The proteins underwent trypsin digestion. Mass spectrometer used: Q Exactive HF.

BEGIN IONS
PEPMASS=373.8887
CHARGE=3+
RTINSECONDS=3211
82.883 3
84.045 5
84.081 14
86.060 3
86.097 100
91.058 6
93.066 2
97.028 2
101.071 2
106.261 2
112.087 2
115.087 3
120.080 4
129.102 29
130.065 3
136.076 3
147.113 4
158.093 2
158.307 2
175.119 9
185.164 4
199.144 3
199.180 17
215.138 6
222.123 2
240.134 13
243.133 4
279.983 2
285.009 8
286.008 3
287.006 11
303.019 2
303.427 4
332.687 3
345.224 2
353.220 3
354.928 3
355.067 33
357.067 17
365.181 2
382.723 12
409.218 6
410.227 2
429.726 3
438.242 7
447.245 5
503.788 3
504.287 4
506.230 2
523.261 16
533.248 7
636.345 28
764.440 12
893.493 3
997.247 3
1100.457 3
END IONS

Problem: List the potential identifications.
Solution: IIEKLNSFR [near certain]

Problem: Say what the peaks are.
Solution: 175.119: y1, 409.218: y3, 523.261: y4, 636.345: y5, 764.440: y6, 382.723: y6^2, 447.245: y7^2, 503.788: y8^2, 158.093: y1-17, 506.230: y4-17, 438.242: y7-18^2, 199.180: a2, 215.138: IE-28 internal, 243.133: IE internal, 84.045: imm. E-18, 84.081: imm. K-17, 86.097: imm. L/I, 112.087: imm. R-17, 120.080: imm. F, 504.287: y8^2 isotope

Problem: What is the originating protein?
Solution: Protein-glutamine gamma-glutamyltransferase (tgl, A0ABN3ZEE8), residues 210 to 218.

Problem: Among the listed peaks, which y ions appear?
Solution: y1, y3, y4, y5, y6, y7 and y8.

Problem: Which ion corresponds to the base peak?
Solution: The ion observed at m/z 86.097 is imm. L/I. It represents the immonium ion of leucine or isoleucine.